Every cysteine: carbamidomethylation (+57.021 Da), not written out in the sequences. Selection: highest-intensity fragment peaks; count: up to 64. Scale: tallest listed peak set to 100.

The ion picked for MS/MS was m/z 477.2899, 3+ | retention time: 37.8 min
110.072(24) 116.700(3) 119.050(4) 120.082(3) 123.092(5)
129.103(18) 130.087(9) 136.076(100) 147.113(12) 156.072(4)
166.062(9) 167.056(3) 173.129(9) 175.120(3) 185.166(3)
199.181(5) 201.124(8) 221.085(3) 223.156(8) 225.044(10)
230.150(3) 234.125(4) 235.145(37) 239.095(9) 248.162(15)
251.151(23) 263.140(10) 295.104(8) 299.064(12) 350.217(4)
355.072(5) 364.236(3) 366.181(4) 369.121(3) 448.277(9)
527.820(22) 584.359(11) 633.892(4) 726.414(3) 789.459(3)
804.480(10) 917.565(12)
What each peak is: 147.113 is y1 | 248.162 is y2 | 448.277 is y4 | 804.480 is y7 | 917.565 is y8 | 527.820 is y9^2 | 584.359 is y10^2 | 633.892 is y11^2 | 263.140 is b2 | 129.103 is y1-H2O | 130.087 is y1-NH3 | 230.150 is y2-H2O | 235.145 is a2 | 173.129 is internal TV-CO | 201.124 is internal TV | 223.156 is internal IH-CO | 251.151 is internal IH | 350.217 is internal VIH | 364.236 is internal IHI | 110.072 is imm H | 136.076 is imm Y
Match: YVIHIDKLTVTK
Match confidence: 0.99
Mods: none | Theoretical neutral mass: 1428.8341 Da | Intensity explained: 77% | Bond coverage: 8 of 11 | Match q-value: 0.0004 | Protein's organism: Dictyostelium discoideum

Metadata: Sample species: Dictyostelium discoideum. The proteins had been digested by trypsin. Peptides were fragmented with HCD and the spectra were recorded on Q Exactive.